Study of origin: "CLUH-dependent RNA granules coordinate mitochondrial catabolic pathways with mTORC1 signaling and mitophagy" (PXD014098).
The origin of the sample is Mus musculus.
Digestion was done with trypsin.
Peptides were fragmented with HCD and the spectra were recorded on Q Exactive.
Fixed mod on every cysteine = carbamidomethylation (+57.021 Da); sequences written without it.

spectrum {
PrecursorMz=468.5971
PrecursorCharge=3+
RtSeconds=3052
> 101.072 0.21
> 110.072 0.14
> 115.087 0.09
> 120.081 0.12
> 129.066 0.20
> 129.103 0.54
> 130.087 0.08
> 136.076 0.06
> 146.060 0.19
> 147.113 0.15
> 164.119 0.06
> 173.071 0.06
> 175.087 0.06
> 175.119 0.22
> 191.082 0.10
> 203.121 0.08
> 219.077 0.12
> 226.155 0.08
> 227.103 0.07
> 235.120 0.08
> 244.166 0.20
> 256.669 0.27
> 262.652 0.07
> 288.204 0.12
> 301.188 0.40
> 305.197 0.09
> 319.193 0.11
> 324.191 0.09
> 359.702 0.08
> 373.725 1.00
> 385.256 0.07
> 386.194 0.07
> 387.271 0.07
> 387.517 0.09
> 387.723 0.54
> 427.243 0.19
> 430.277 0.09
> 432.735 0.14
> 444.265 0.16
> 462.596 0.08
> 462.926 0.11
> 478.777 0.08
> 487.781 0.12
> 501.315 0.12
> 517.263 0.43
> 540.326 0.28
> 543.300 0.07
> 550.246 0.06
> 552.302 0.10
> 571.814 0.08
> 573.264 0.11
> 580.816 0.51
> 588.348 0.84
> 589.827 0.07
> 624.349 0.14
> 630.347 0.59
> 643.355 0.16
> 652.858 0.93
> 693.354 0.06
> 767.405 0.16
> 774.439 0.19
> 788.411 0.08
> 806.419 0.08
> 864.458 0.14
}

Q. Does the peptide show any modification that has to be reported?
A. The answer is no.

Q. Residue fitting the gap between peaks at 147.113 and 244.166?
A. Gap: 97.053 | Match: proline (P) | Residue mass: 97.053

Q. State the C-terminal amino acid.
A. K = lysine.

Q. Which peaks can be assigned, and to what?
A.
ion	m/z
y(1) +K	147.113
y(2) +P	244.166
y(3) +G	301.188
y(5) +SE	517.263
y(6) +L	630.347
y(7) +H	767.405
y(8) +P	864.458
y(8) 2+	432.735
y(11) 2+ +NRI	624.349
y(12) 2+ +G	652.858
b(4)	427.243
b(5) +I	540.326
b(6) 2+ +P	319.193
b(7) +H	774.439
b(7) 2+	387.723
b(8) 2+ +L	444.265
b(9) 2+ +S	487.781
b(10) 2+ +E	552.302
b(11) 2+ +G	580.816
y(1)-NH3	130.087
y(2)-H2O	226.155
b(9)-H2O 2+	478.777
b(10)-H2O 2+	543.300
b(11)-H2O 2+	571.814
a(2)	129.103
p-H2O 3+	462.596
p-NH3 3+	462.926
internal-PH	235.120
H immonium	110.072

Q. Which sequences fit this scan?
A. VGNRIPHLSEGPK
Assignment confidence: high
Other possibilities: none